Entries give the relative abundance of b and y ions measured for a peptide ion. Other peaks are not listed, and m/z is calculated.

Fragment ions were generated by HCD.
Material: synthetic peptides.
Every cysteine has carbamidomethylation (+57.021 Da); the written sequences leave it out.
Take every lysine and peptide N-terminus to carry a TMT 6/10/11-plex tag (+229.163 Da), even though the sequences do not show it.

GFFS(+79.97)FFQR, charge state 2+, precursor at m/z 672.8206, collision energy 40
175.12(100) "y1"; 287.19(29) "b1"; 303.18(16) "y2"; 434.26(30) "b2"; 450.25(14) "y3"; 581.33(21) "b3"; 597.31(23) "y4"

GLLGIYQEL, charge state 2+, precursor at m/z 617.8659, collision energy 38
132.10(14) "y1"; 261.14(2) "y2"; 287.19(4) "b1"; 389.20(1) "y3"; 400.28(15) "b2"; 513.36(15) "b3"; 570.38(99) "b4"; 683.47(100) "b5"
846.53(28) "b6"; 974.59(9) "b7"; 1103.63(2) "b8"

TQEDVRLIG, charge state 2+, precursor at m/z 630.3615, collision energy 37
189.12(5) "y2"; 302.21(1) "y3"; 331.22(10) "b1"; 458.31(4) "y4"; 459.28(6) "b2"; 479.76(23) "b6++"; 536.30(8) "b7++"; 557.38(100) "y5"
588.32(8) "b3"; 592.85(4) "b8++"; 672.40(4) "y6"; 703.35(83) "b4"; 801.45(3) "y7"; 802.41(17) "b5"; 929.51(5) "y8"

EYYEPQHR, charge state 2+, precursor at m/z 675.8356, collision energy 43
175.12(100) "y1"; 312.18(19) "y2"; 359.21(70) "b1"; 522.28(66) "b2"; 537.29(92) "y4"; 685.34(47) "b3"; 814.38(74) "b4"; 829.40(9) "y6"
911.43(9) "b5"; 992.46(19) "y7"; 1039.49(11) "b6"

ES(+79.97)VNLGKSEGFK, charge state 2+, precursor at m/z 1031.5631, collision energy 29
359.21(55) "b1"; 376.28(100) "y1"; 523.34(14) "y2"; 526.21(14) "b2"; 580.37(73) "y3"; 605.86(11) "y7++"; 709.41(22) "y4"; 719.43(18) "y9++"
739.32(12) "b4"; 768.96(37) "y10++"; 796.44(45) "y5"; 1153.70(15) "y6"; 1210.72(56) "y7"; 1323.80(17) "y8"; 1437.85(32) "y9"; 1482.76(12) "b9"
1536.92(22) "y10"

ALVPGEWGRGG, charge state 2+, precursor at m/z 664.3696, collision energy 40
133.06(3) "y2"; 289.16(4) "y3"; 301.21(70) "b1"; 346.18(6) "y4"; 408.19(2) "y8++"; 414.29(100) "b2"; 513.36(78) "b3"; 532.26(39) "y5"
598.34(5) "b9++"; 661.31(2) "y6"; 667.43(9) "b5"; 718.33(5) "y7"; 796.48(25) "b6"; 815.38(79) "y8"; 914.45(19) "y9"; 982.56(2) "b7"
1027.53(20) "y10"; 1039.58(3) "b8"

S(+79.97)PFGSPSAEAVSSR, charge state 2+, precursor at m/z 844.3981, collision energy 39
175.12(78) "y1"; 262.15(19) "y2"; 349.18(25) "y3"; 397.17(100) "b1"; 448.25(16) "y4"; 452.23(5) "y9++"; 519.29(80) "y5"; 641.29(5) "b3"
646.32(3) "y13++"; 648.33(11) "y6"; 698.31(6) "b4"; 719.37(11) "y7"; 785.34(7) "b5"; 806.40(10) "y8"; 903.45(76) "y9"; 990.49(17) "y10"
1047.51(43) "y11"; 1194.57(22) "y12"; 1291.63(98) "y13"

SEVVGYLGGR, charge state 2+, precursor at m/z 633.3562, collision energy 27
175.12(66) "y1"; 289.16(25) "y3"; 317.20(48) "b1"; 402.25(19) "y4"; 446.24(100) "b2"; 545.31(66) "b3"; 565.31(20) "y5"; 622.33(82) "y6"
644.38(89) "b4"; 701.40(56) "b5"; 721.40(38) "y7"; 820.47(76) "y8"; 864.47(91) "b6"; 949.51(36) "y9"; 977.55(75) "b7"; 1034.57(33) "b8"